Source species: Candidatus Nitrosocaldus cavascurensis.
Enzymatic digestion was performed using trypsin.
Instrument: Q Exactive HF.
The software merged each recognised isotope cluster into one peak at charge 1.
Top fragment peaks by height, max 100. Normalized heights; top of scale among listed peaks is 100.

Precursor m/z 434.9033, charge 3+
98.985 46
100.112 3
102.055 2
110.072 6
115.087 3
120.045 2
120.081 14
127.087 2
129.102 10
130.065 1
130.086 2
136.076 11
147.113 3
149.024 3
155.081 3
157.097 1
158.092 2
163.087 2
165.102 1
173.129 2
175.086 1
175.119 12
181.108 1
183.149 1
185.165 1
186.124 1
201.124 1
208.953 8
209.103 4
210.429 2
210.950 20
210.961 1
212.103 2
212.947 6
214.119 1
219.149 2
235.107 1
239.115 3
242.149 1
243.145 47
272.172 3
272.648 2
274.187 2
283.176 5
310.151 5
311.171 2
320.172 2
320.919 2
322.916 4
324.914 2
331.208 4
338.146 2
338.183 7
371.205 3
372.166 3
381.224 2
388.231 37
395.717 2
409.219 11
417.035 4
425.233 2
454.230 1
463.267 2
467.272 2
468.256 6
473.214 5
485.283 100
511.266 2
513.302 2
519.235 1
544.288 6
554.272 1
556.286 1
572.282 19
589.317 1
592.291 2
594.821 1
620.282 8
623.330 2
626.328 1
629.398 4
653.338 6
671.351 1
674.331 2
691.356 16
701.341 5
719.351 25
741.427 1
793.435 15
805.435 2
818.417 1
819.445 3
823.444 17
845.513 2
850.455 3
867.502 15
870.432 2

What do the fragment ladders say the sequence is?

The uncharged mass of the precursor at m/z 434.9033 (3+) is 1301.688 Da.

Start at 19.018 (water plus a proton) and follow the y series from the C-terminus:
y1 175.119: +156.101 = R
y2 274.187: +99.068 = V
y3 331.208: +57.021 = G
y4 388.231: +57.023 = G
y5 485.283: +97.052 = P
MH+ - last y ion: 817.41 = unidentified residues

b series read N-terminus first; origin at a proton (1.007):
b2 201.124: +200.117 = perhaps L/I + S, or T + V (order unknown)
b3 338.183: +137.059 = H
b4 409.219: +71.036 = A
b5 572.282: +163.063 = Y
b6 719.351: +147.069 = F
b7 818.417: +99.066 = V

Combined: [200.117]HAYFVPGGVR. These steps give only the mass of each gap.

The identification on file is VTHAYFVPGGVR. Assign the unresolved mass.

The gap of 200.117 is VT, calculated 200.116.
Whole peptide: calculated 1301.688 Da, measured 1301.688.

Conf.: confident, 99%
Annotated peaks: [(110.072, "imm H"), (120.081, "imm F"), (127.087, "int. PG-CO"), (129.102, "int. GV-CO"), (136.076, "imm Y"), (155.081, "int. PG"), (157.097, "int. GV"), (158.092, "y1-NH3"), (173.129, "a2"), (175.119, "y1"), (181.108, "int. HA-CO"), (201.124, "b2"), (209.103, "int. HA"), (212.103, "int. PGG"), (214.119, "int. GGV"), (235.107, "int. AY"), (239.115, "int. TH"), (243.145, "y5^2"), (274.187, "y2"), (310.151, "int. THA"), (311.171, "int. VPGG"), (320.172, "b3-H2O"), (331.208, "y3"), (338.183, "b3"), (371.205, "y4-NH3"), (372.166, "int. HAY"), (381.224, "a4"), (388.231, "y4"), (409.219, "b4"), (468.256, "y5-NH3"), (473.214, "int. THAY"), (485.283, "y5"), (519.235, "int. HAYF"), (544.288, "a5"), (554.272, "b5-H2O"), (572.282, "b5"), (691.356, "a6"), (701.341, "b6-H2O"), (719.351, "b6"), (818.417, "b7")]